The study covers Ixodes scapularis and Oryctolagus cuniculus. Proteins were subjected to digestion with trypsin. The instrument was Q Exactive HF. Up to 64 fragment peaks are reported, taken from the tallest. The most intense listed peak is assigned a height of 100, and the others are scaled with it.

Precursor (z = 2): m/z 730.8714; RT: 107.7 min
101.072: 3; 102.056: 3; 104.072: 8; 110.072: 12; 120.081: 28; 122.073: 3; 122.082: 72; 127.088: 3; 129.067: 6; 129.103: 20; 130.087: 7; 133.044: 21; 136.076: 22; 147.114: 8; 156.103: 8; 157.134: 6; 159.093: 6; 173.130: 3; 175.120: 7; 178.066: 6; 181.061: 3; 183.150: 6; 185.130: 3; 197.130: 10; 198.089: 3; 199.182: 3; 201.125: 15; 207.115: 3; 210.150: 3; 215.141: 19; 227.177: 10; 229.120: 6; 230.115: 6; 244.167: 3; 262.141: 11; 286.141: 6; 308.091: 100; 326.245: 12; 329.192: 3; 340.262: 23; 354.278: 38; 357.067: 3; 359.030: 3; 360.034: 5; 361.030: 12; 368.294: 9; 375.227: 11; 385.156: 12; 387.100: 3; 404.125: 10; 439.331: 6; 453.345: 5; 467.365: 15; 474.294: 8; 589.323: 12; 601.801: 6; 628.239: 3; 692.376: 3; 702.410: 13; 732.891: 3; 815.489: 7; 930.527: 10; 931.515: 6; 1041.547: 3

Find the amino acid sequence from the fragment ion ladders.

A precursor at m/z 730.8714 with charge 2+ means a neutral mass of 1459.728 Da.

y series, C-terminal residue first, counted from water plus a proton (19.018):
y1 147.114: +128.096 = K
y2 262.141: +115.027 = D
y3 375.227: +113.086 = L/I
y4 474.294: +99.067 = V
y5 589.323: +115.029 = D
y6 702.410: +113.087 = L/I
y7 815.489: +113.079 = L/I
y8 930.527: +115.038 = D
The last y ion falls 530.21 short of MH+, which corresponds to residues left unassigned

Together the steps give {530.21}DLLDVLDK, with each open stretch written as its mass. L stands for leucine or isoleucine, which have the same mass.

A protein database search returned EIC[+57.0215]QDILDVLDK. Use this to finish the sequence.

530.21 = EIC[+57.0215]Q (calculated 530.216)
Calculated mass 1459.723 Da; observed 1459.728 Da.

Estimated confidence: very high
Labelled peaks:
mz,ion
147.114,y1
262.141,y2
375.227,y3
474.294,y4
589.323,y5
702.410,y6
815.489,y7
930.527,y8
129.103,y1-H2O
130.087,y1-NH3
1041.547,y9-NH3
385.156,b3-H2O
628.239,b5-H2O
102.056,a1
215.141,a2
101.072,immonium Q
133.044,immonium C(cam)